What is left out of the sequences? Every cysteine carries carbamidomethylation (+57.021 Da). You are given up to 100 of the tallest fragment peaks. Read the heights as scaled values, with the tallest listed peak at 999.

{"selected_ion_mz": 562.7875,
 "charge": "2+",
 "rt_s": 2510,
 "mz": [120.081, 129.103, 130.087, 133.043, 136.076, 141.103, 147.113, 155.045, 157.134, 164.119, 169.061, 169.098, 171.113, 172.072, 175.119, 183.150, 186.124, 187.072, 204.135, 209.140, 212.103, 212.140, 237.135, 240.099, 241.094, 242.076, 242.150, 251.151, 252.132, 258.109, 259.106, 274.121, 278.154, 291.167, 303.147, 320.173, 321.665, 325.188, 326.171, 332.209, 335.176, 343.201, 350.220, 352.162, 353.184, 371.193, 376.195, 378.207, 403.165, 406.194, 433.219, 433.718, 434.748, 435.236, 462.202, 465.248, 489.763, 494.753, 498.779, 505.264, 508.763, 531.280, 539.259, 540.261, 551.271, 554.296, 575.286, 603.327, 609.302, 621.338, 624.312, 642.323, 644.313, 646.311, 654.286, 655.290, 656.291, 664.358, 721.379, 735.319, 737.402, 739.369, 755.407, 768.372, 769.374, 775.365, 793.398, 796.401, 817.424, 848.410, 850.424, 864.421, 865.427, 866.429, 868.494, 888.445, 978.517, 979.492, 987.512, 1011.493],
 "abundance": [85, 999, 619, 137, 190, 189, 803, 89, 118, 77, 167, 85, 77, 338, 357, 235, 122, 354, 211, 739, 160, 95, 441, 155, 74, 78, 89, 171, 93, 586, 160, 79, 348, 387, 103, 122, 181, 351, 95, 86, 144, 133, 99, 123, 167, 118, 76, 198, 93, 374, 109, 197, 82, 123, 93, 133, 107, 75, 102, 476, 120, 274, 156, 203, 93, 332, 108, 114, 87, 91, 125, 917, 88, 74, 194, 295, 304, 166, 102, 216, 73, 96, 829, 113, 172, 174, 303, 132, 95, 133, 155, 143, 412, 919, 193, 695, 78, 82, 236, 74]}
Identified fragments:
ion	m/z
y1 +R	175.119
y5	646.311
y6 +E	775.365
y7 +L	888.445
y8 +V	987.512
b2 +HV	237.135
b3 +L	350.220
b3-H2O	332.209
b7-H2O	817.424
a2	209.140
Call: HVLEELNDR (90%)
Chemical formula: C47H77N15O17; Theoretical neutral mass: 1123.5622 Da; Precursor error: -1.5 ppm; Order not fixed by the main ion series: E5-D8
Likely also present: NGSPIDYSGGR, charge 2, m/z 561.76; its peaks: b2 172.072, b3 259.106, y4 376.195, y5 539.259, y6 654.286, y8 864.421

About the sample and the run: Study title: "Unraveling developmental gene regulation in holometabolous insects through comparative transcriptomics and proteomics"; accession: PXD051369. The biological source of the sample is Bombyx mori. Conditions of this sample: material: whole animal; time: pupa, day 3 post-pupation; stage: pupa. Digestion enzyme: trypsin. The spectra come from Orbitrap Exploris 480, and fragmentation was by HCD.